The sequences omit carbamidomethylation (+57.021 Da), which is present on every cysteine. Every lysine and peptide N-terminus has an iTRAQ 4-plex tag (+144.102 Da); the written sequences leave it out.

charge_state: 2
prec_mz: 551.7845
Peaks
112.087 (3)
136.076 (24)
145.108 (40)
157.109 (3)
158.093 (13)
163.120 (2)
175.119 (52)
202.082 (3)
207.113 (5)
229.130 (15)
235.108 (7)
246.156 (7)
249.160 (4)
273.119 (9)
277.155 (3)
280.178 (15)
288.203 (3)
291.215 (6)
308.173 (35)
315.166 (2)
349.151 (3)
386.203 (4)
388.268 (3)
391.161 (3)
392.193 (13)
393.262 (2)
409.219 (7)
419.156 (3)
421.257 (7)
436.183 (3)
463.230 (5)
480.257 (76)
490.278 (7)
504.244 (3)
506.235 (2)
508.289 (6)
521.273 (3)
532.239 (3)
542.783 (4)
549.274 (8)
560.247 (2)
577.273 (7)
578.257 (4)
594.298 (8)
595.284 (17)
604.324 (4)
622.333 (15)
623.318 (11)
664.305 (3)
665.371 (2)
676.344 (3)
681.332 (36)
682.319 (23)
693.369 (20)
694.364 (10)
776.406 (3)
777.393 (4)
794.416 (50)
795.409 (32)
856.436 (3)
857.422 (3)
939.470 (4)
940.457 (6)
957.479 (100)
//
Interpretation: YLSNAYAR via the M+1 peak
Confidence: 75%
Alternatives: YLSN(+0.98)AYAR (15%)
The extra dalton could be deamidation or an isotope peak.
Protein's organism: Mus musculus; Precursor neutral mass: 1101.554 Da (M+1 peak)
Fragment assignments, taking the likeliest candidate: immonium R-NH3 = 112.087, immonium Y = 136.076, tag ion = 145.108, y(1)-H2O = 157.109, y(1)-NH3 = 158.093, y(1) = 175.119, internal SN = 202.082, internal AY-CO = 207.113, y(2)-NH3 = 229.130, internal AY = 235.108, y(2) = 246.156, internal SNA = 273.119, a(1) = 280.178, b(1) = 308.173, internal LSN = 315.166, internal NAY = 349.151, internal LSNA = 386.203, y(3)-NH3 = 392.193, a(2) = 393.262, y(3) = 409.219, b(2) = 421.257, internal SNAY = 436.183, y(4)-NH3 = 463.230, y(4) = 480.257, b(3)-H2O = 490.278, b(3) = 508.289, precursor-NH3++ = 542.783, y(5)-NH3 = 577.273, y(5) = 594.298, b(4)-H2O = 604.324, b(4) = 622.333, y(6)-NH3 = 664.305, a(5) = 665.371, b(5)-NH3 = 676.344, y(6) = 681.332, b(5) = 693.369, y(7)-H2O = 776.406, y(7)-NH3 = 777.393, y(7) = 794.416, b(6) = 856.436

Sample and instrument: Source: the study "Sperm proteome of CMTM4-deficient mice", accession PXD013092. Sample from Mus musculus. Recorded for this sample: material: sperm; itraq mix: Cmtm4 knockout and wild type. The peptides come from proteins digested with trypsin. Data acquired on Q Exactive.